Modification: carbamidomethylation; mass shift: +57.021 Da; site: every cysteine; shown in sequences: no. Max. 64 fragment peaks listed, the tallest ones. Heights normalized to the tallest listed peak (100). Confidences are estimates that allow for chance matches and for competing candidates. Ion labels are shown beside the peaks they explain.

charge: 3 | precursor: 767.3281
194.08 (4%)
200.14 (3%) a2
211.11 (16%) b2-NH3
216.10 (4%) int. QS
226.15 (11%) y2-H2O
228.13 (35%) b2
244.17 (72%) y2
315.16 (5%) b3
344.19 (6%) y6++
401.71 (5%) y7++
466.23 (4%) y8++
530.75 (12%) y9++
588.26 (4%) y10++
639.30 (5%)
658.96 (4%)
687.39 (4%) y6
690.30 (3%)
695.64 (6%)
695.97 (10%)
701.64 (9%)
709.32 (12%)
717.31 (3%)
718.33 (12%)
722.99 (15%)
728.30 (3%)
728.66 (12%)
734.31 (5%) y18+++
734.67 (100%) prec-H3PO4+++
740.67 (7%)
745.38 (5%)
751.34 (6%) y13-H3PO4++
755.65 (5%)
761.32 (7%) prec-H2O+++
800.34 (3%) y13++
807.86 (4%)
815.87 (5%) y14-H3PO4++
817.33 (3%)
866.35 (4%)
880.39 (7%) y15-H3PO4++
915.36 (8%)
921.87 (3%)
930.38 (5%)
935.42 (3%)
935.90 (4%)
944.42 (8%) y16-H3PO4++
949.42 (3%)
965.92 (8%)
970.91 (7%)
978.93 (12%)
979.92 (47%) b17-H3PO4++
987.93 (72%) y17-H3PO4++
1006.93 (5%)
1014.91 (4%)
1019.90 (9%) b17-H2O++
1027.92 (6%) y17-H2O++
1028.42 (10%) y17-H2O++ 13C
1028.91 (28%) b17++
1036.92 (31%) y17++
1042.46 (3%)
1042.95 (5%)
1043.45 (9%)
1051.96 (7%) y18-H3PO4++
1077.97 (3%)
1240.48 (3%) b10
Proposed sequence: VQSQEETRS[+79.9663]DEEDRASEPK, tentative; else VQSQEET[+79.9663]RSDEEDRASEPK, speculative
The peaks do not settle the modification site.
Measured neutral mass: 2298.962 Da

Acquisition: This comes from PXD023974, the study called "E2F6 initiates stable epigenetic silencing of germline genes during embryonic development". Origin (species): Mus musculus. Conditions of this sample: strain: E14TG2a embryonic stem cells; material: nuclear extract; genotype: control (no tagged E2F6); treatment: anti-HA immunoprecipitation. MS used: Q Exactive Plus.